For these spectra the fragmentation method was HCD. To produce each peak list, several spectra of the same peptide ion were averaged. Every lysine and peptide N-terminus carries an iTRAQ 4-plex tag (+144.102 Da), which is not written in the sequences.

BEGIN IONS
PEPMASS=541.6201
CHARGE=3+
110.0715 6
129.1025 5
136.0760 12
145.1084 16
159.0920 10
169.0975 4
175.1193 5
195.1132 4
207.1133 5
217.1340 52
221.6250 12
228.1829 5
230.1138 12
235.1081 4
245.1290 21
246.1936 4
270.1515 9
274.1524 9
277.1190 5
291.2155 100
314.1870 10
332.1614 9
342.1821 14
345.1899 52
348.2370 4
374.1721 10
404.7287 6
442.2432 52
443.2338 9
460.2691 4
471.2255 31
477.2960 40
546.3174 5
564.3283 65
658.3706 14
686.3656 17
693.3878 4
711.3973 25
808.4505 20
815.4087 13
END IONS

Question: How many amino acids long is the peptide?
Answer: Residues: 11.

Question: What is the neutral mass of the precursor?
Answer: Take the m/z, subtract 1.00728, multiply what remains by 3, and you get 1621.838 Da.

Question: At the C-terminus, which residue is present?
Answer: Lysine, written K.

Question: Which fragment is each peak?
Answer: y1 (291.22); y3 (564.33); internal PF-28 (217.13); b2 (345.19); b3 (442.24); y2 (477.30); internal PPFE (471.23); y4 (711.40); internal PF (245.13); y5 (808.45); b5 (686.37); whole tag (145.11); a5 (658.37); internal PPF (342.18); b6 (815.41); W immonium (159.09); internal PFE (374.17); b1 (274.15); internal PFS (332.16); y5^2 (404.73); internal FS-28 (207.11); internal FE (277.12); y3-18 (546.32); internal FS (235.11); y4-18 (693.39); y2-17 (460.27); internal AP (169.10); internal PP (195.11)

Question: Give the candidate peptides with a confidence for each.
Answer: EAPPFEPFSWK (prob. 99%)

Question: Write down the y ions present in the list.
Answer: y1, y2, y3, y4 and y5.

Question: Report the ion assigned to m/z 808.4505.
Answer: m/z 808.4505 is y5: the last 5 residues (PFSWK), charge 1+.